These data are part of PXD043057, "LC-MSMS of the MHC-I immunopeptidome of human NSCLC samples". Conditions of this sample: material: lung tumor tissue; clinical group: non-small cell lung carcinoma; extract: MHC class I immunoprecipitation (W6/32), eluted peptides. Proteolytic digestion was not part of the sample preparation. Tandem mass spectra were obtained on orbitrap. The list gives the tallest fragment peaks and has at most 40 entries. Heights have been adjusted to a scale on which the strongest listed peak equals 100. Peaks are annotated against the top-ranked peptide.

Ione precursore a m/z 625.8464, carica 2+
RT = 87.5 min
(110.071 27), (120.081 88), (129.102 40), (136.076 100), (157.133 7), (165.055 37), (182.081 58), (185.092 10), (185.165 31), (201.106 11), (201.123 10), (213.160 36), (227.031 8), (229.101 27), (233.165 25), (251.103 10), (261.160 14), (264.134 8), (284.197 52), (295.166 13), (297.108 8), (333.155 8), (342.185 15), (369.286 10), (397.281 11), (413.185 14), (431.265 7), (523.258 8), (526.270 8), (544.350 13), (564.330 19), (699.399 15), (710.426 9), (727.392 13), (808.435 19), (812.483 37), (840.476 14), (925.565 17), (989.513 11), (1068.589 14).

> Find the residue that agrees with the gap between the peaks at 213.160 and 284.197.
That is a gap of 71.037, so it matches alanine (A) (residue mass 71.037).

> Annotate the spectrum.
182.08 = y1, 295.17 = y2, 523.26 = y4, 213.16 = b2, 284.20 = b3, 397.28 = b4, 544.35 = b5, 710.43 = b7-18, 185.17 = a2, 369.29 = a4, 185.09 = internal-PS, 201.11 = internal-PM-28, 229.10 = internal-PM, 233.17 = internal-IF-28, 261.16 = internal-IF, 342.19 = internal-PML, 413.19 = internal-PSPM, 431.27 = internal-VAIF, 526.27 = internal-PSPML, 120.08 = imm F, 136.08 = imm Y

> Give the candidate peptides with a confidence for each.
IVAIFPSPMLY
Certainty: 99%

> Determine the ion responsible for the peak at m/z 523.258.
Peak m/z 523.258 -> y4: the last 4 residues (PMLY), charge 1+.

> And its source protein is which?
Bifunctional 3'-phosphoadenosine 5'-phosphosulfate synthase 2 (PAPSS2, O95340), residues 477 to 487.

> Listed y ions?
y1, y2 and y4.